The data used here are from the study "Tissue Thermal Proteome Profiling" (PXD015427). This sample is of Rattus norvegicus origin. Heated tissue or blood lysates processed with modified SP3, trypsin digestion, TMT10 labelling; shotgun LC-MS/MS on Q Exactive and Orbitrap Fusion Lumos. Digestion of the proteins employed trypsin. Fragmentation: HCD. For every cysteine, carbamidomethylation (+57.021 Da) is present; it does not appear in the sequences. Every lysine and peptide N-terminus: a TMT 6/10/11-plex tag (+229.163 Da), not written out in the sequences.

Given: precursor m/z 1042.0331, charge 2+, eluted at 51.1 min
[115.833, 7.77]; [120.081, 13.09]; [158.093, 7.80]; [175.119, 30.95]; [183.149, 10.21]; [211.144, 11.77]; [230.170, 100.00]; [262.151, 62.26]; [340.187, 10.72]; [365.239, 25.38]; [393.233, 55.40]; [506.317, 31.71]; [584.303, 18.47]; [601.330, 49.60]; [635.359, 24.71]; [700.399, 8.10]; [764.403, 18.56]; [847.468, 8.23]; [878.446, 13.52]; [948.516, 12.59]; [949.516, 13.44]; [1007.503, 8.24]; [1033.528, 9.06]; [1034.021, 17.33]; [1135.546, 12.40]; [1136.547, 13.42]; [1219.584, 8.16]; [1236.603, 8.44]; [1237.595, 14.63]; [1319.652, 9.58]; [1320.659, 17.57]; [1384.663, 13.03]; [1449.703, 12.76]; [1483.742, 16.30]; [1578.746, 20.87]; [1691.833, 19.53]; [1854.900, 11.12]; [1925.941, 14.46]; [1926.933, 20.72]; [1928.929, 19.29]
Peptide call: YLEENQETFVPLESR
Est. probability: 0.99
Modified residues: only the fixed ones | Formula: C90[13C]4H144N21[15N]O31 | Theoretical neutral mass: 2082.0472 Da | Precursor mass error: +2.1 ppm | Share of listed intensity explained: 71% | Cleavages seen: 11 of 14 | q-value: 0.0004 | Protein match: Nestin (Nes, P21263) | Position in protein: 882-896 | Order taken from the database: Q6-E7, P11-E13
What each peak is:
| m/z | ion |
|---|---|
| 120.081 | immonium F |
| 158.093 | y1-NH3 |
| 175.119 | y1 |
| 183.149 | int(PL-CO) |
| 211.144 | int(PL) |
| 230.170 | tag ion |
| 262.151 | y2 |
| 340.187 | int(PLE) |
| 365.239 | a1 |
| 393.233 | b1 |
| 506.317 | b2 |
| 584.303 | y5-NH3 |
| 601.330 | y5 |
| 635.359 | b3 |
| 700.399 | y6 |
| 764.403 | b4 |
| 847.468 | y7 |
| 878.446 | b5 |
| 948.516 | y8 |
| 949.516 | y8 isotope |
| 1135.546 | b7 |
| 1136.547 | b7 isotope |
| 1236.603 | b8 |
| 1319.652 | y11 |